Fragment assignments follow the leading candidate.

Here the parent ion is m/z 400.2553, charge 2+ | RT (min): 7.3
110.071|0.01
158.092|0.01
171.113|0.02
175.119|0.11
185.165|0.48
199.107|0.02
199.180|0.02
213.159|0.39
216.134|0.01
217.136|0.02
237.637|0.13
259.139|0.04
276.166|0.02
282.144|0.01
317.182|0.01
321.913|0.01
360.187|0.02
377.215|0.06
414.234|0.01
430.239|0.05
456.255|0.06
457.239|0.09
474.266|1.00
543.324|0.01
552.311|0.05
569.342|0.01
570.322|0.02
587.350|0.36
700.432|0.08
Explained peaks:
| m/z | ion |
|---|---|
| 175.119 | y1 +R |
| 276.166 | y2 +T |
| 377.215 | y3 +T |
| 474.266 | y4 +P |
| 237.637 | y4^2 |
| 587.350 | y5 +I |
| 700.432 | y6 +L |
| 213.159 | b2 +VL |
| 158.092 | y1-17 |
| 259.139 | y2-17 |
| 360.187 | y3-17 |
| 456.255 | y4-18 |
| 457.239 | y4-17 |
| 569.342 | y5-18 |
| 570.322 | y5-17 |
| 185.165 | a2 |
| 171.113 | internal PT-28 |
| 199.107 | internal PT |
Rank 1: VLIPTTR
Posterior probability: 99%
Not ruled out: n/a
Theoretical neutral mass: 798.4963 Da | Error: -0.4 ppm | Stretches of unproven order: none

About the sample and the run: Peptides were generated by digestion with trypsin. Mass spectrometer: Orbitrap Fusion Lumos.